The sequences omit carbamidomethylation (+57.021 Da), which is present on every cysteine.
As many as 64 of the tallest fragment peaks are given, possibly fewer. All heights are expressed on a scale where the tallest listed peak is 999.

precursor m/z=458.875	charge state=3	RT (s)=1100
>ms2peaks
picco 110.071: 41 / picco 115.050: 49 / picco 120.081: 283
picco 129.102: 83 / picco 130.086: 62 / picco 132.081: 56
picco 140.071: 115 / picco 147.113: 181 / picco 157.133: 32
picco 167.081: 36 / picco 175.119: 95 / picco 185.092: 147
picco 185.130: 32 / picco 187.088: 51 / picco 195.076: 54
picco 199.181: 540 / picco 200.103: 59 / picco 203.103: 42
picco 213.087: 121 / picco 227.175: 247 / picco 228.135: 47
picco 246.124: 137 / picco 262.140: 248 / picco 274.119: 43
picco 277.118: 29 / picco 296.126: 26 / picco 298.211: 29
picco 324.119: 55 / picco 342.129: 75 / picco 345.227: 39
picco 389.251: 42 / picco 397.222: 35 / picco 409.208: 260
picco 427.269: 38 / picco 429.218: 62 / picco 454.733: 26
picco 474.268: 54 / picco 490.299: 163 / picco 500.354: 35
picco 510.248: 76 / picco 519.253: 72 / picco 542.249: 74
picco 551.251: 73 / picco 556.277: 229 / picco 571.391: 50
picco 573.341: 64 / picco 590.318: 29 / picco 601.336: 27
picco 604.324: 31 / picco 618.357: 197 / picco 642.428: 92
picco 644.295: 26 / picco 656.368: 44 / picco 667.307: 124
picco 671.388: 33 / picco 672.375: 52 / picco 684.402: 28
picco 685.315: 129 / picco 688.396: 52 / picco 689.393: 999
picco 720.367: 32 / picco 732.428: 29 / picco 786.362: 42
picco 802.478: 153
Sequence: SWEDHM(ox)VEIGR [90%]
Mods: oxidation on M6; Chemical formula: C58H87N17O20S; Monoisotopic mass: 1373.6034 Da; Share of listed intensity explained: 13%; Bonds covered: 8 of 10; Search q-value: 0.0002; Precursor neutral mass: 1373.603 Da; Stretches of unproven order: E3-D4, I9-G10
Assignments: 110.07 imm(H), 175.12 y1+, 246.12 a2+, 274.12 b2+, 345.23 y3+, 397.22 y7-CH4SO++, 429.22 y7++, 474.27 y4+, 519.25 y9-CH4SO++, 542.25 y9-H2O++, 551.25 y9++, 573.34 y5+, 644.30 y10++, 720.37 y6+
Apparently also in the isolation window: LLAQTTLR/2 at m/z 458.28, with 227.18 b2+, 298.21 b3+, 389.25 y3+, 490.30 y4+, 618.36 y5+, 689.39 y6+, 802.48 y7+

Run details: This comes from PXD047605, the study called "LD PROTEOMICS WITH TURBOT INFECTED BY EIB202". The sample under study is from Scophthalmus maximus. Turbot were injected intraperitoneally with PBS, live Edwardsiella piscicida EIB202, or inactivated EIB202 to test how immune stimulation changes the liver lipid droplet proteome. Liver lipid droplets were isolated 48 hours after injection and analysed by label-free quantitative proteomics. The sample: material: liver lipid droplets; time: 48 hours post-injection; treatment: PBS injection (control). Peptides were generated by digestion with trypsin. Tandem mass spectra were obtained on Q Exactive HF by means of HCD fragmentation.